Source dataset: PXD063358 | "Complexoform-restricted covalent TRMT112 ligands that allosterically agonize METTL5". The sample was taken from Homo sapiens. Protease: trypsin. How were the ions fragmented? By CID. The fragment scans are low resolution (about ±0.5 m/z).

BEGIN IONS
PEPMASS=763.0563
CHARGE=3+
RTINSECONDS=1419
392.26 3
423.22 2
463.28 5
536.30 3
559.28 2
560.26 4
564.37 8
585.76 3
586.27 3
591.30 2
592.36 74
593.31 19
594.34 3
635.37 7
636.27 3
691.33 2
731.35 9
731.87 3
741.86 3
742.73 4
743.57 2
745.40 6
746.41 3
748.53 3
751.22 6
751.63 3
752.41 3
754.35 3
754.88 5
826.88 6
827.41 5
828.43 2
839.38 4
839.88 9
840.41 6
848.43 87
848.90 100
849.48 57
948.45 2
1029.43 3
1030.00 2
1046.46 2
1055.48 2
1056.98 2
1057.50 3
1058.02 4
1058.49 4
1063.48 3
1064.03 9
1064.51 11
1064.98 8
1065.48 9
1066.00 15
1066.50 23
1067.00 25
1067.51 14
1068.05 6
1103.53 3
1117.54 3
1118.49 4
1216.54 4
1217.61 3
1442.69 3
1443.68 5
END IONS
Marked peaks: [(635.37, "y6"), (1046.46, "y10"), (1103.53, "y11 +G"), (1216.54, "y12 +L"), (1442.69, "y14 +PE"), (848.90, "y16(2+) +PR"), (948.45, "y18(2+) +AE"), (392.26, "b1 +[TMTpro]-S"), (463.28, "b2 +A"), (592.36, "b3 +E"), (564.37, "a3"), (839.88, "y16-H2O(2+) or y16-NH3(2+)"), (593.31, "b3 isotope"), (636.27, "y6 isotope"), (1217.61, "y12 isotope")]
Proposed sequence: [TMTpro]-SAEPRPELGPGQETGTNSR
Confidence: confident, 99%
Other contenders: none in contention
Precursor error: -2.4 ppm; Cleavages seen: 8 of 18; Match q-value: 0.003; Measured neutral mass: 2286.147 Da; Residues the ladder does not order: P4-R5, P6-E7, P10-E13, T14-R19